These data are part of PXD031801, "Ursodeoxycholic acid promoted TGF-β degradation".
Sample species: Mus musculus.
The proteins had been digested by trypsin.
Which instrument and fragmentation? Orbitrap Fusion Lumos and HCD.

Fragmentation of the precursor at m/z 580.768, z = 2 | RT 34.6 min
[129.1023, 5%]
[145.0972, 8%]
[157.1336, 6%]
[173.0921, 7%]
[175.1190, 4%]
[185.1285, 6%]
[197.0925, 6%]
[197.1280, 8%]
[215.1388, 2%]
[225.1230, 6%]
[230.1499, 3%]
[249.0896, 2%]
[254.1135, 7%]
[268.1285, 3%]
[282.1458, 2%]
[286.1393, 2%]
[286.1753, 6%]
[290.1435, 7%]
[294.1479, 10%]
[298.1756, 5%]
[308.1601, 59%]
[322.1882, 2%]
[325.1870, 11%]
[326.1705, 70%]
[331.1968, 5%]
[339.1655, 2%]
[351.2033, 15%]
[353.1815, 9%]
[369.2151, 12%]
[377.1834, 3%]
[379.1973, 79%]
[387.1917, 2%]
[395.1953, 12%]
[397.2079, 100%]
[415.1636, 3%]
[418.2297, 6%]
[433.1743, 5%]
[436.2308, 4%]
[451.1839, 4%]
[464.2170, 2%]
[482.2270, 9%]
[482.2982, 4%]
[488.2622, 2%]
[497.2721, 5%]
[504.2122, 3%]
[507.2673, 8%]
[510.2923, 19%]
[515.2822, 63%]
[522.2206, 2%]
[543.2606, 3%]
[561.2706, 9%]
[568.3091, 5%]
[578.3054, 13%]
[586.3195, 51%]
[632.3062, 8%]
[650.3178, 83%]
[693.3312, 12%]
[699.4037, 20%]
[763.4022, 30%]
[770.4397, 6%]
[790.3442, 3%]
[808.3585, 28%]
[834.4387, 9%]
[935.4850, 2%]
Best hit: (pyro)-QLQDM(ox)QDVGK
Assignment confidence: 90%
Theoretical neutral mass: 1159.5179 Da | Explained intensity: 11% | Protein match: E3 ubiquitin-protein ligase MIB1 (Mib1, Q80SY4) | Organism: Mus musculus | Observed mass: 1159.521 Da | Stretches of unproven order: Q1-L2, M5-Q6, D7-K10
Identified fragments:
[129.1023, 5%] y_1-H2O+
[145.0972, 8%] ?
[157.1336, 6%] ?
[173.0921, 7%] ?
[175.1190, 4%] ?
[185.1285, 6%] ?
[197.0925, 6%] ?
[197.1280, 8%] a_2+
[215.1388, 2%] ?
[225.1230, 6%] b_2+
[230.1499, 3%] ?
[249.0896, 2%] ?
[254.1135, 7%] ?
[268.1285, 3%] ?
[282.1458, 2%] ?
[286.1393, 2%] ?
[286.1753, 6%] y_3-NH3+
[290.1435, 7%] ?
[294.1479, 10%] ?
[298.1756, 5%] ?
[308.1601, 59%] ?
[322.1882, 2%] ?
[325.1870, 11%] a_3+
[326.1705, 70%] ?
[331.1968, 5%] ?
[339.1655, 2%] ?
[351.2033, 15%] ?
[353.1815, 9%] b_3+
[369.2151, 12%] ?
[377.1834, 3%] ?
[379.1973, 79%] ?
[387.1917, 2%] ?
[395.1953, 12%] ?
[397.2079, 100%] ?
[415.1636, 3%] ?
[418.2297, 6%] y_4+
[433.1743, 5%] ?
[436.2308, 4%] ?
[451.1839, 4%] b_4-NH3+
[464.2170, 2%] ?
[482.2270, 9%] ?
[482.2982, 4%] ?
[488.2622, 2%] ?
[497.2721, 5%] ?
[504.2122, 3%] ?
[507.2673, 8%] ?
[510.2923, 19%] ?
[515.2822, 63%] ?
[522.2206, 2%] ?
[543.2606, 3%] ?
[561.2706, 9%] ?
[568.3091, 5%] ?
[578.3054, 13%] ?
[586.3195, 51%] ?
[632.3062, 8%] ?
[650.3178, 83%] ?
[693.3312, 12%] y_6+
[699.4037, 20%] ?
[763.4022, 30%] ?
[770.4397, 6%] ?
[790.3442, 3%] y_7-H2O+
[808.3585, 28%] y_7+
[834.4387, 9%] ?
[935.4850, 2%] ?